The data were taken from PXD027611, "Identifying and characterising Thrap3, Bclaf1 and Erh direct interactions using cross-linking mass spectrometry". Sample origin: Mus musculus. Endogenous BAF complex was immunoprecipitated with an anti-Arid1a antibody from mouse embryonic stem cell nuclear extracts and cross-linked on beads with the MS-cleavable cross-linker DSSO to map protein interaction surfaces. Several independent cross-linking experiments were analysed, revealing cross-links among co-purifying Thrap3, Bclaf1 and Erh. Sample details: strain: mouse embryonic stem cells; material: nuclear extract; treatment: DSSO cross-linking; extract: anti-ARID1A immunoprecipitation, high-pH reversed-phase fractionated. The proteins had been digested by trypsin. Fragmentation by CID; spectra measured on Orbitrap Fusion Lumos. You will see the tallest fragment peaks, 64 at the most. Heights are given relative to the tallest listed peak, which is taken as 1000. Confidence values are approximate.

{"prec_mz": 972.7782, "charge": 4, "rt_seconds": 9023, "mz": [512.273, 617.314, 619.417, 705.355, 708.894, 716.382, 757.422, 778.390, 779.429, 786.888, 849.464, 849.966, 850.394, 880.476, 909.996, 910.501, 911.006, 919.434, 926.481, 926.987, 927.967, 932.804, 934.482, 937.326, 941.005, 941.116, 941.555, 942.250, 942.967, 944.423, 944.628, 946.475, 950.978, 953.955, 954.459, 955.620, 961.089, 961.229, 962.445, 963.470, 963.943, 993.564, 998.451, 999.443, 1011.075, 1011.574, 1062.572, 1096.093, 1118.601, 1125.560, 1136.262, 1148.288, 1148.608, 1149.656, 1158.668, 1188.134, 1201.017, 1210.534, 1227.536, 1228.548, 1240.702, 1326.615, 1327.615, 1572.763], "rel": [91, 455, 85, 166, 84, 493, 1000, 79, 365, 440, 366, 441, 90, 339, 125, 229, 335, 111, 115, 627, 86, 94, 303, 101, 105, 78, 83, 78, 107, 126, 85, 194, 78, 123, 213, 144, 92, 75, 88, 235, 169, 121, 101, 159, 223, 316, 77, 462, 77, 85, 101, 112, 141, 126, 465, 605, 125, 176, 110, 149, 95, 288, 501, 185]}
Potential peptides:
#1 LTHVEPQDFSLAAYPVVPLIPSPPPPPLGTSPSLTPR (0.60)
Measured neutral mass: 3887.084 Da
Assigned peaks: int. PVVPLI at 619.417; b13++ at 705.355; y14++ at 708.894; y7 at 757.422; b14++ at 786.888; y17++ at 849.464; y17++ isotope at 849.966; b17++ at 934.482; y20++ at 1011.075; y20++ isotope at 1011.574; b20++ at 1096.093; y23-H2O++ at 1149.656; y23++ at 1158.668; b22++ at 1188.134; b14 at 1572.763